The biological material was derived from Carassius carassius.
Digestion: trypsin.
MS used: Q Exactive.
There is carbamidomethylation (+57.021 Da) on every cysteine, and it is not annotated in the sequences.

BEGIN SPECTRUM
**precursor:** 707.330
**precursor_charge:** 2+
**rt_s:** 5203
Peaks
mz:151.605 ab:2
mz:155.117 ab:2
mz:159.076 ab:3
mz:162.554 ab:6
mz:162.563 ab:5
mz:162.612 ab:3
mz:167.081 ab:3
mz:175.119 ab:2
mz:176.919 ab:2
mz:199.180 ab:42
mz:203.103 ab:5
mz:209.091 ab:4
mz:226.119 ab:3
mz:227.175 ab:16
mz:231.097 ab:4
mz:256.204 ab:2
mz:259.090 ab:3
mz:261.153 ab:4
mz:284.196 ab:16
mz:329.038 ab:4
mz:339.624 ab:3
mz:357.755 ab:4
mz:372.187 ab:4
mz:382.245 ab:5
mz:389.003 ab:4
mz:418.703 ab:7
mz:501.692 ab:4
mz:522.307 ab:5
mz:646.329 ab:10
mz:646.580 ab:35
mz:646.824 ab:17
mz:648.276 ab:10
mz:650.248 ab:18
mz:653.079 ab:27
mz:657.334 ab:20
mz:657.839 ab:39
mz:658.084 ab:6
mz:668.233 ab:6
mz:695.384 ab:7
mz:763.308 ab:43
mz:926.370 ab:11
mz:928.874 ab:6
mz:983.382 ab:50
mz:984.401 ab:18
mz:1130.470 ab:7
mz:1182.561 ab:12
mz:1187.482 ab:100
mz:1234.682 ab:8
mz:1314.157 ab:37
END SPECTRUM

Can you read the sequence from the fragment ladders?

The precursor m/z of 707.330 at charge 2+ translates to a neutral mass of 1412.645 Da.

Starting from water plus a proton (19.018), the y series reads from the C-terminus:
y2 261.153: +242.135 = possibly E + L/I, or K + N (order not shown)
y(n) 648.276: +387.123 = a gap, not read here
y(n) 763.308: +115.032 = possibly D
y(n) 926.370: +163.062 = Y
y(n) 983.382: +57.012 = G
y(n) 1187.482: +204.100 = possibly F + G (order not shown)
Difference between MH+ and the last y ion: 226.17 = possibly L/I + L/I

b ladder, read from the N-terminal end, beginning with a proton (1.007):
b2 227.175: +226.168 = possibly L/I + L/I
b3 284.196: +57.021 = G

From b 284.196, y 983.382 and the neutral mass: 147.08 = F

Combined: (226.168 Da)GFGY(115.032 Da)(387.123 Da)(242.135 Da). These steps give only the mass of each gap.

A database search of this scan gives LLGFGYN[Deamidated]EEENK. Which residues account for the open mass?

LL weighs 226.168, for the gap of 226.168.
N[Deamidated] weighs 115.027, for the gap of 115.032.
EEE weighs 387.128, for the gap of 387.123.
NK weighs 242.138, for the gap of 242.135.
Total: 1412.646 Da calculated, 1412.645 Da from the precursor.

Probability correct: 99%
Interpreted peaks: y2 = 261.153, y5 = 648.276, y6 = 763.308, y7 = 926.370, y8 = 983.382, y10 = 1187.482, b2 = 227.175, b3 = 284.196, y3-H2O = 372.187, a2 = 199.180, a3 = 256.204, int. EE-CO = 231.097, int. EE = 259.090